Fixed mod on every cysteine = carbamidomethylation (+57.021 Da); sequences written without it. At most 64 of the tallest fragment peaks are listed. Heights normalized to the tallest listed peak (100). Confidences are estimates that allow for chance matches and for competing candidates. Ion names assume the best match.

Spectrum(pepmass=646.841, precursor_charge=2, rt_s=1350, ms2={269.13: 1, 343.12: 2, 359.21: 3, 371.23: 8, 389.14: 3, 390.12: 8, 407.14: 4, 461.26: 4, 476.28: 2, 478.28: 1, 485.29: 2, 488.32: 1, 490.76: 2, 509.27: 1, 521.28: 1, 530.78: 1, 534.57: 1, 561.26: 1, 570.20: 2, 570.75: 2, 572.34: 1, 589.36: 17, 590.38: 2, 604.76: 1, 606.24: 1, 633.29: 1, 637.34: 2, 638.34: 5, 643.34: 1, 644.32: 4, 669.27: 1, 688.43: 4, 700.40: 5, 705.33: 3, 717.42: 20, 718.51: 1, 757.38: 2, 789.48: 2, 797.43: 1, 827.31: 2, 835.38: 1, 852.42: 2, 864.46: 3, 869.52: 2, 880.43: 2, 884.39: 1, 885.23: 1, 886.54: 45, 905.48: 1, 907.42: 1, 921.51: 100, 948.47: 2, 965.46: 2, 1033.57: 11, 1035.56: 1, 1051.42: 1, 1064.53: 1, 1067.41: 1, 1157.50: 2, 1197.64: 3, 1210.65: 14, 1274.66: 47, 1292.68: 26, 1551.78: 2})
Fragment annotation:
- y4, 488.32
- y5, 589.36
- y6, 688.43
- y7, 789.48
- y8, 886.54
- y9, 1033.57
- b3, 407.14
- y5-NH3, 572.34
- y8-NH3, 869.52
- b3-NH3, 390.12
- prec-NH3++, 638.34
Peptide: QMM[Oxidation]PTVTTVIR (near certain)
Chemical formula: C54H97N15O17S2
Theoretical neutral mass: 1291.6628 Da
Share of listed intensity explained: 25%
Bond coverage: 6 of 10
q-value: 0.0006
Observed mass: 1291.667 Da

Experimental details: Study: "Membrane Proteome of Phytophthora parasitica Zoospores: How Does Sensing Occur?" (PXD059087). organism=Phytophthora nicotianae. Conditions of this sample: material: zoospore flagella membrane fraction; time: zoospore stage; medium: V8 liquid medium, then 2% water agar for 7 days, zoospores released in water; extract: membrane-enriched (Mem-PER), SDS-PAGE gel band in-gel tryptic digest. Peptides were produced with trypsin as the protease. Mass spectrometer: timsTOF Pro.